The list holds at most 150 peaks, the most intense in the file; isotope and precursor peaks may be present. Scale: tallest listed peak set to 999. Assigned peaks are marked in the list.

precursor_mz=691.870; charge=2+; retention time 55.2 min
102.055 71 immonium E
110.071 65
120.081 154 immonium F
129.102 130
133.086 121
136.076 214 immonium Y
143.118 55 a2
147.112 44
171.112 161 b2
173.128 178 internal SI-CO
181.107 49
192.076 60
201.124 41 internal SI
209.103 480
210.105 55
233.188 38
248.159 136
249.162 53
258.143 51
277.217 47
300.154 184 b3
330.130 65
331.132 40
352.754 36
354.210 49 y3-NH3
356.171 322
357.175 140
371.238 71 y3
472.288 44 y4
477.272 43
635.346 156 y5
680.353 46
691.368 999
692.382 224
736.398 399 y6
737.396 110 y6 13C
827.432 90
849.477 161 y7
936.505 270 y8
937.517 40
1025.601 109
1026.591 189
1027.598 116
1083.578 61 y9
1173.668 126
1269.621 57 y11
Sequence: LGEFSITYTPVR
P(correct): 99%
Runners-up: none close
Calculated monoisotopic mass: 1381.7242 Da
Matched intensity: 38%
Bond coverage: 9 of 11
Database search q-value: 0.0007
Taxon: Saccharomyces cerevisiae
Precursor neutral mass: 1381.725 Da
Order not fixed by the main ion series: P10-R12

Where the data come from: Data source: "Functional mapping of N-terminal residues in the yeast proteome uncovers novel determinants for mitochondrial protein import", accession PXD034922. The origin of the sample is Saccharomyces cerevisiae. Experimental condition: strain: BY4741; material: cells; genotype: ARD1-protein A tagged; treatment: bait Ard1p (NatA); extract: IgG affinity purification of translating ribosomes (sel-TRAP). Proteolytic enzyme: trypsin. Fragmentation by HCD; spectra measured on Q Exactive.